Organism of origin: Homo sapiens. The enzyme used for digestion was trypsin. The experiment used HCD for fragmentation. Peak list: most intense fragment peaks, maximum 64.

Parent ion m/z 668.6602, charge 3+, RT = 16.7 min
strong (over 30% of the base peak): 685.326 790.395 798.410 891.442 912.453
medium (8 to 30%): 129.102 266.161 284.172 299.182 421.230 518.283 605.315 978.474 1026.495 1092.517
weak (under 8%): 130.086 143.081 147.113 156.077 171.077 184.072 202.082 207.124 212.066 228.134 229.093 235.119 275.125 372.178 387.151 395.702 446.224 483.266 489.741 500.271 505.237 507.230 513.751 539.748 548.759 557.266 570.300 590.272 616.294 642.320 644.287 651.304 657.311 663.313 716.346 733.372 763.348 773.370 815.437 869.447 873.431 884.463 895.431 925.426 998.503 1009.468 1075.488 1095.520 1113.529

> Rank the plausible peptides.
- (carb)-VRPSSDLNNSTGQSPHHK: confident, 99%

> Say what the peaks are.
147.11 = y1; 284.17 = y2; 421.23 = y3; 518.28 = y4; 605.32 = y5; 733.37 = y6; 790.40 = y7; 395.70 = y7++; 891.44 = y8; 446.22 = y8++; 978.47 = y9; 489.74 = y9++; 1092.52 = y10; 143.08 = b1; 299.18 = b2; 483.27 = b4; 570.30 = b5; 685.33 = b6; 798.41 = b7; 912.45 = b8; 1026.50 = b9; 513.75 = b9++; 1113.53 = b10; 557.27 = b10++; 129.10 = y1-H2O; 130.09 = y1-NH3; 266.16 = y2-H2O; 500.27 = y4-H2O; 716.35 = y6-NH3; 773.37 = y7-NH3; 873.43 = y8-H2O; 1075.49 = y10-NH3; 895.43 = b8-NH3; 1009.47 = b9-NH3; 505.24 = b9-NH3++; 1095.52 = b10-H2O; 548.76 = b10-NH3++; 884.46 = a8; 998.50 = a9; 184.07 = internal NS-H2O; 202.08 = internal NS; 207.12 = internal PH-CO; 228.13 = internal LN; 229.09 = internal NN; 235.12 = internal PH; 275.13 = internal HH; 372.18 = internal PHH; 387.15 = internal PSSD